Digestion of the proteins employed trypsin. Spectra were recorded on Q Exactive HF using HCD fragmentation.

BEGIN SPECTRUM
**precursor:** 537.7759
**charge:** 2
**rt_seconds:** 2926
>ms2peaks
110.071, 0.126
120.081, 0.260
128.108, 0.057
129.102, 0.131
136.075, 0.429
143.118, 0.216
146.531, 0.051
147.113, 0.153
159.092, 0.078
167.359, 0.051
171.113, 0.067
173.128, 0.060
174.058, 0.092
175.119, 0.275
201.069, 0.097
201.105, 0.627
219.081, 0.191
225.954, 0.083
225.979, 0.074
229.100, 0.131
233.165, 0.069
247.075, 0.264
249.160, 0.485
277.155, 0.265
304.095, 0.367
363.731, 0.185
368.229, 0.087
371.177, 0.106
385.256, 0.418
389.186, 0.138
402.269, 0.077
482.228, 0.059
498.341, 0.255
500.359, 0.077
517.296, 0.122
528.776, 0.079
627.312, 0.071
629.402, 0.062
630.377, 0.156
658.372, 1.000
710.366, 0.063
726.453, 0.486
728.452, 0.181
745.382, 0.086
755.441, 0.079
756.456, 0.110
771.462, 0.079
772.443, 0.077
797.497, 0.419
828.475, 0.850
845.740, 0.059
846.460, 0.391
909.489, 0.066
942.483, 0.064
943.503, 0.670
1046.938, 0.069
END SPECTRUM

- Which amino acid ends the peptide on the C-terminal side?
  R, arginine.

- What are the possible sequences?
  {"MDGLC[Carbamidomethyl]IPLR": "almost certain, 99%"}

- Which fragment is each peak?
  {"175.119": "y1", "219.081": "a2", "247.075": "b2", "304.095": "b3", "368.229": "y3-17", "371.177": "internal-C[Carbamidomethyl]IP", "385.256": "y3", "498.341": "y4", "528.776": "precursor-18^2", "658.372": "y5", "771.462": "y6", "828.475": "y7", "943.503": "y8"}

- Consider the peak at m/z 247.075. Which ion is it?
  The ion b2 accounts for m/z 247.075: the first 2 residues (MD), charge 1+.

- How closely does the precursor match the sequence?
  Compared with the calculated m/z (537.7754), the error amounts to +1.0 ppm.

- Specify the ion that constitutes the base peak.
  The identity of the m/z 658.372 peak is y5: the last 5 residues (CIPLR), charge 1+.